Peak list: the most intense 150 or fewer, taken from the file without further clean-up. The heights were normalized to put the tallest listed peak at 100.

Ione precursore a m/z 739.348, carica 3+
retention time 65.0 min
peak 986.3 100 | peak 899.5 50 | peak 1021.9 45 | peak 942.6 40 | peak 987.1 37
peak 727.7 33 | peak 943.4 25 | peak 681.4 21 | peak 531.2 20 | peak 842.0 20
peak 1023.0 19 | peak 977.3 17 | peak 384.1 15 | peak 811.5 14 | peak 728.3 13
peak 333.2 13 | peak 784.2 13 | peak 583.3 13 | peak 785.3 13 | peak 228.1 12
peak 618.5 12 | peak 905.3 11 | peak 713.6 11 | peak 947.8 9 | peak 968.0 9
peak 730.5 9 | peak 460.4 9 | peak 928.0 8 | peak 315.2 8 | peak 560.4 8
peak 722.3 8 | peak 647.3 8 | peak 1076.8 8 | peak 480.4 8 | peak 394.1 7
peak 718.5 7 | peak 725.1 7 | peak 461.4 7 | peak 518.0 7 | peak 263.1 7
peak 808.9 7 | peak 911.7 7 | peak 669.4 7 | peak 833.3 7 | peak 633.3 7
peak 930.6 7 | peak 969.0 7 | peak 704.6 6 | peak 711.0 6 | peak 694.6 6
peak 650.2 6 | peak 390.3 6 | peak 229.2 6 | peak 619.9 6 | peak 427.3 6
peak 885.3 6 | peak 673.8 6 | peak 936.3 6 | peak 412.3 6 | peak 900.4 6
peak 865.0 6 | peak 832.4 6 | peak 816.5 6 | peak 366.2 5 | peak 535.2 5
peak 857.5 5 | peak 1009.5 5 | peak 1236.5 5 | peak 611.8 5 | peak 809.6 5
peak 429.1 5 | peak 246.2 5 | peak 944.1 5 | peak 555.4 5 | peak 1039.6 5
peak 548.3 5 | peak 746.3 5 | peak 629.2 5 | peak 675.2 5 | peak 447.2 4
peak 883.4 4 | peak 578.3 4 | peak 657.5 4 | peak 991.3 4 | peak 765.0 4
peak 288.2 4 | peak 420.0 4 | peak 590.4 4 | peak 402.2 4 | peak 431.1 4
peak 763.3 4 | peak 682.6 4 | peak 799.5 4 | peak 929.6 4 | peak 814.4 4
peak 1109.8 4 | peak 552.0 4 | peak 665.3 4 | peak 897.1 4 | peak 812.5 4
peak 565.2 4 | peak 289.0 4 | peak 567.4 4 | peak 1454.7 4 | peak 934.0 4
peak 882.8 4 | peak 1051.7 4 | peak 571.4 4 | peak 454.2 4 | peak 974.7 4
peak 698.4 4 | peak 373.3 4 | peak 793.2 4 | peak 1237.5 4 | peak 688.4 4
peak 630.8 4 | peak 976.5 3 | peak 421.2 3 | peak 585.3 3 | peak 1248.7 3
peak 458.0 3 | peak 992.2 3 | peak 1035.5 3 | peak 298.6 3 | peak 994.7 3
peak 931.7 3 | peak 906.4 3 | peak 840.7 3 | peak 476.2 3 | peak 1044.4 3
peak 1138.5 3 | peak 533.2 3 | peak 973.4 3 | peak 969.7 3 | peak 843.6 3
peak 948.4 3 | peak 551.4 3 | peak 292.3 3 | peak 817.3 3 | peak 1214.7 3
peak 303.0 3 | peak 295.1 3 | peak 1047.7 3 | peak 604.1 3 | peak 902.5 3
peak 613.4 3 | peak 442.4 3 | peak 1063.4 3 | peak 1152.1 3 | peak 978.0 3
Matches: {"SSASSDDIC[Carbamidomethyl]ALAGAVIDGVHDR": "99%"}
Modifications: carbamidomethylation on C9
Elemental formula: C89H146N28O36S
Share of listed intensity explained: 31%
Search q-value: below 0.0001
Protein: UDP-N-acetylenolpyruvoylglucosamine reductase (murB, U1GDZ5)
Organism: Cutibacterium granulosum
Precursor neutral mass: 2215.022 Da
Order not fixed by the main ion series: S1-A3, S5-D6, C9-G13, A14-V15, G18-V19, H20-R22
What each peak is:
228.1 → b3-H2O
246.2 → b3
315.2 → b4-H2O
333.2 → b4
427.3 → y3
535.2 → b6
583.3 → y5
618.5 → b13^2+
650.2 → b7
681.4 → y6-NH3 or y20^3+
698.4 → y6
727.7 → y14^2+
784.2 → y15^2+
811.5 → y7
812.5 → y7 M+1
905.3 → b9-H2O
906.4 → b9-H2O M+1
942.6 → y18^2+
986.3 → y19^2+
1021.9 → y20^2+ or b21^2+

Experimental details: Sample source (organism): Cutibacterium granulosum DSM 20700. Enzymatic digestion was performed using trypsin. Data were collected with CID fragmentation on Orbitrap Fusion Lumos. Fragment m/z values are accurate only to about 0.5.